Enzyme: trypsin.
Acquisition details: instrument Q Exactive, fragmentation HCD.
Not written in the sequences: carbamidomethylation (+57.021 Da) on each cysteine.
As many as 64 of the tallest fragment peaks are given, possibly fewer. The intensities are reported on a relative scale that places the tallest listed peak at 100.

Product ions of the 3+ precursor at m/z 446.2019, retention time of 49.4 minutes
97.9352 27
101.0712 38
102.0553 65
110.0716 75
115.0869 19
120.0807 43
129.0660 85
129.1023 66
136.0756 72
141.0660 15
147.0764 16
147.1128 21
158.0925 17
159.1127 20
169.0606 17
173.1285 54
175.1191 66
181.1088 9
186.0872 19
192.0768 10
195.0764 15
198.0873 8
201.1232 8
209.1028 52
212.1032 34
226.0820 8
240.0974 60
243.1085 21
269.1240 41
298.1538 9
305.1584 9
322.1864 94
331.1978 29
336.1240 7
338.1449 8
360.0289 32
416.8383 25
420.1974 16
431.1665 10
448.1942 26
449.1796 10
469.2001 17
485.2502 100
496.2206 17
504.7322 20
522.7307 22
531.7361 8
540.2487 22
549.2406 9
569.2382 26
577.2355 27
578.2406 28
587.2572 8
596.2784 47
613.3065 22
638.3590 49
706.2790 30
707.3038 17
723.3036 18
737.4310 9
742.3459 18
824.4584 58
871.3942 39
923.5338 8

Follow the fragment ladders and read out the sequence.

The precursor is at m/z 446.2019, its charge is 3+, and its neutral mass is 1335.584 Da.

y series, C-terminal residue first, counted from water plus a proton (19.018):
y1 175.1191: +156.1013 = R
y2 322.1864: +147.0673 = F
y3 485.2502: +163.0638 = Y
y4 613.3065: +128.0563 = Q
y5 742.3459: +129.0394 = E
y6 871.3942: +129.0483 = E
Intact peptide (MH+) less the final y ion: 465.20 = an unread stretch

So far the sequence reads (465.20 Da)EEQYFR, with masses in place of the unread parts.

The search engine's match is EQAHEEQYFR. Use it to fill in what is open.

465.20 Da is EQAH, whose residues add up to 465.197.
Its calculated mass is 1335.584 Da, and the precursor gives 1335.584.

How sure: secure
Fragment ions: {"y1+": 175.12, "y2+": 322.19, "y3+": 485.25, "y4+": 613.31, "y5+": 742.35, "y6+": 871.39, "y7++": 504.73, "y8++": 540.25, "y1-NH3+": 158.09, "y2-NH3+": 305.16, "y4-NH3+": 596.28, "y7-NH3++": 496.22, "y8-NH3++": 531.74, "b2-H2O+": 240.10, "b4-H2O+": 448.19, "b4-NH3+": 449.18, "b5-H2O+": 577.24, "b6-H2O+": 706.28, "a1+": 102.06, "AH-CO internal": 181.11, "AH internal": 209.10, "AHE internal": 338.14, "imm Q": 101.07, "imm H": 110.07, "imm F": 120.08, "imm Y": 136.08}